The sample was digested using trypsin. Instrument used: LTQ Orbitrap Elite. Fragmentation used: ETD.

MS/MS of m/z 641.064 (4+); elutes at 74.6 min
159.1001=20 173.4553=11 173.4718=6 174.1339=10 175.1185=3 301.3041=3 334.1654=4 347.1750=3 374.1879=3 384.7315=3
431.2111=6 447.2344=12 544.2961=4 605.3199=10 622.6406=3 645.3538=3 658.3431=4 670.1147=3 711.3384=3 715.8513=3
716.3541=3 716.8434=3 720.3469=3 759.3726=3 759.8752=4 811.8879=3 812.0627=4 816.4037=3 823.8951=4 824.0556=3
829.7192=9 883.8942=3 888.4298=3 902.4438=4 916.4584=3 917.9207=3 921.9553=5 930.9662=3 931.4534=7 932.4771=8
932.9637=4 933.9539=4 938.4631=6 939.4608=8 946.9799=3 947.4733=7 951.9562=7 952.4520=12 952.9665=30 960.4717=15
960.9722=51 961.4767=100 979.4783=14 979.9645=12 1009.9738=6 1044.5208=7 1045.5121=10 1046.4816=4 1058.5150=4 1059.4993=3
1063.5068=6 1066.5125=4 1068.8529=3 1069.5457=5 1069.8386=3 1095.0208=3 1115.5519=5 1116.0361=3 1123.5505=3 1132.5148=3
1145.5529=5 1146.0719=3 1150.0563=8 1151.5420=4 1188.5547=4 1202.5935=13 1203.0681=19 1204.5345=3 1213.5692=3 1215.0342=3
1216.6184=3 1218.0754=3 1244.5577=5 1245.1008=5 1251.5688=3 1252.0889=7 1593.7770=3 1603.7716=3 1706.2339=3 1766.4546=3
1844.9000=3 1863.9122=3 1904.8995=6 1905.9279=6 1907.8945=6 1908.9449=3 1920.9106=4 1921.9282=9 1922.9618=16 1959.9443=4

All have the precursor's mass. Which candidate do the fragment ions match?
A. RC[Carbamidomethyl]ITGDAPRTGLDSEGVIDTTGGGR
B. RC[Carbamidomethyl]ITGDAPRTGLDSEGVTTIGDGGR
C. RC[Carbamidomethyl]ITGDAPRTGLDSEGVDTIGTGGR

Answer: C
Matching c and z ions: 23 for A, 21 for B and 28 for C.

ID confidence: confident, 99%
Peak assignments: 159.1001 [z(1)], 174.1339 [c(1)], 175.1185 [y(1)], 334.1654 [c(2)], 374.1879 [z(4)], 431.2111 [z(5)], 544.2961 [z(6)], 605.3199 [c(5)], 645.3538 [z(7)], 658.3431 [c(12)^2], 711.3384 [c(20)^3], 715.8513 [c(13)^2], 716.3541 [c(13)^2 iso1], 720.3469 [c(6)], 759.3726 [c(14)^2], 759.8752 [z(16)^2], 823.8951 [c(15)^2], 888.4298 [c(8)], 916.4584 [z(10)], 921.9553 [z(19)^2], 932.4771 [y(10)], 979.4783 [z(20)^2], 1009.9738 [c(19)^2], 1044.5208 [c(9)], 1045.5121 [z(11)], 1058.5150 [z(22)^2], 1066.5125 [c(20)^2], 1095.0208 [c(21)^2], 1132.5148 [z(12)], 1145.5529 [c(22)^2], 1202.5935 [c(11)]